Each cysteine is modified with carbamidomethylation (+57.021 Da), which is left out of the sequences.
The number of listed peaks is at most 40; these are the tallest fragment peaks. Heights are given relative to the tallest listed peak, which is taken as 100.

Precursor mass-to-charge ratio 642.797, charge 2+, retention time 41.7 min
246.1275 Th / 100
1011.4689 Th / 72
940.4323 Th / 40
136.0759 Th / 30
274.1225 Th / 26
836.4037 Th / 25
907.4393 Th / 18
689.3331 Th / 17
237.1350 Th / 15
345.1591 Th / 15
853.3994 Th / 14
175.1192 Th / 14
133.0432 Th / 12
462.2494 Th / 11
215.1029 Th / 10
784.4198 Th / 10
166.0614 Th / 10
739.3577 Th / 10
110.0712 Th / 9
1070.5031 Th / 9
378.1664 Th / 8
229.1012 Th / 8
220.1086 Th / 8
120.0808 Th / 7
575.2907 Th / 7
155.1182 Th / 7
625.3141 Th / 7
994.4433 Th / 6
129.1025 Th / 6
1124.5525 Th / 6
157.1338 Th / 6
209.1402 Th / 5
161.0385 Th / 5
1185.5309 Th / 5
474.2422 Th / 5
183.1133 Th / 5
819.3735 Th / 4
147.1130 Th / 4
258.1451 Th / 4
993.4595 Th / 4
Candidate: CLASNNYGMVR - 99%
Molecular formula: C52H85N17O17S2 | Theoretical neutral mass: 1283.5751 Da | Matched intensity: 62% | Source protein: Contactin-1 (CNTN1, Q12860) | Protein positions: 114-124 | Organism: Homo sapiens | Measured neutral mass: 1283.579 Da | Residues whose order the peaks leave open: G8-V10
Assignments:
* 133.0432 = a1
* 136.0759 = immonium Y
* 175.1192 = y1
* 246.1275 = a2
* 274.1225 = b2
* 345.1591 = b3
* 462.2494 = y4
* 625.3141 = y5
* 739.3577 = y6
* 853.3994 = y7
* 940.4323 = y8
* 993.4595 = y9-H2O
* 994.4433 = y9-NH3
* 1011.4689 = y9
* 1124.5525 = y10

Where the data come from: organism=Homo sapiens. Conditions of this sample: clinical group: histologically normal; time: adult; material: frontal cortex; extract: basic reversed-phase peptide fractionation; method: basic reversed-phase fractionation, LTQ Orbitrap Elite; fraction: 03. The experiment used HCD for fragmentation.